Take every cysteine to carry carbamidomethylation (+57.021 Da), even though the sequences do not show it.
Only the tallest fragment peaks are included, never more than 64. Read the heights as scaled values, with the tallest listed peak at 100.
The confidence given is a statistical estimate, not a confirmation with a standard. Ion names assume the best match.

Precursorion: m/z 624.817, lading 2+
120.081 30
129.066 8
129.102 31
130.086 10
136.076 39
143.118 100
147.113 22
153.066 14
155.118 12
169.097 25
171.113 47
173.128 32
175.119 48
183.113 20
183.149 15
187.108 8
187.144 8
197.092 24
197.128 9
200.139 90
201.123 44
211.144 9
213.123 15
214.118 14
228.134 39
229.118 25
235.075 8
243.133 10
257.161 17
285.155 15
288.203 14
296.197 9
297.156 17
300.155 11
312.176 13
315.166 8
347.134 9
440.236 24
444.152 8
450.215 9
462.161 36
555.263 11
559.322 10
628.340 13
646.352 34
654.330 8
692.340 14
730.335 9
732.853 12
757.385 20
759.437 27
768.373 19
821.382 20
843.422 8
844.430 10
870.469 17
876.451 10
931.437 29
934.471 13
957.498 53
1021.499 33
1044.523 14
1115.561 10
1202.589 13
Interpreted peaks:
| m/z | ion |
|---|---|
| 200.139 | a2 |
| 957.498 | y8-CH4SO |
| 175.119 | y1 |
| 228.134 | b2 |
| 1021.499 | y8 |
| 757.385 | y6-CH4SO |
| 821.382 | y6 |
| 297.156 | b3-H2O |
| 870.469 | y7-CH4SO |
| 692.340 | y5 |
| 934.471 | y7 |
| 628.340 | y5-CH4SO |
| 450.215 | y3 |
| 315.166 | b3 |
Best hit: NLSLEELQM[Oxidation]R
Match probability: 99%
Mods: oxidation on M9
Monoisotopic mass: 1247.6180 Da
Intensity explained: 29%
Bond coverage: 6 of 9
Protein: Serine/threonine-protein kinase 3 (STK3, Q13188)
Residues: 442-451
Protein's organism: Homo sapiens
Measured neutral mass: 1247.619 Da
Residues the ladder does not order: N1-L2, E6-L7, Q8-M9

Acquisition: Sample species: Homo sapiens. Enzyme: trypsin. Mass spectrometer: Q Exactive HF. Fragmentation method: HCD.